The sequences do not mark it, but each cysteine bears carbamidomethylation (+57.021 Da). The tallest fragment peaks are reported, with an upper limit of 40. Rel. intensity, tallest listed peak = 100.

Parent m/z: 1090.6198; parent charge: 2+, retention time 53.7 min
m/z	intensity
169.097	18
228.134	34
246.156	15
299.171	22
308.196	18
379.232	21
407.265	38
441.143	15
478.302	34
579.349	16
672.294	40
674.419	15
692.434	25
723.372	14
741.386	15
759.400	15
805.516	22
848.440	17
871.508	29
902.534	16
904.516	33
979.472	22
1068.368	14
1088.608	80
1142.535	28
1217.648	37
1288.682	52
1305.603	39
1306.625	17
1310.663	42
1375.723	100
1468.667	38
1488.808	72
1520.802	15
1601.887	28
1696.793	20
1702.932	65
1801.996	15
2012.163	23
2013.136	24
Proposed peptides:
1) APPLVTLLSAEPELQYVALR (high, 90%)
Modifications: none; Elemental formula: C101H166N24O29; Theoretical neutral mass: 2179.2253 Da; Mass error: -0.1 ppm; Species: Homo sapiens; Observed mass: 2179.225 Da
Peak labels: 1088.61 is y(9), 1217.65 is y(10), 1288.68 is y(11), 1375.72 is y(12), 1488.81 is y(13), 1601.89 is y(14), 1702.93 is y(15), 1802.00 is y(16), 2012.16 is y(18), 169.10 is b(2), 379.23 is b(4), 478.30 is b(5), 579.35 is b(6), 692.43 is b(7), 805.52 is b(8), 674.42 is b(7)-H2O, 308.20 is PPL internal, 407.27 is PPLV internal

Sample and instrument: Material from Homo sapiens was analysed. Sample details: run type: fraction series; strain: Hep3B; material: cells; health: hepatocellular carcinoma; method: Q Exactive, data-dependent LC-MS/MS; fraction: fraction 16. The spectra were recorded with HCD fragmentation.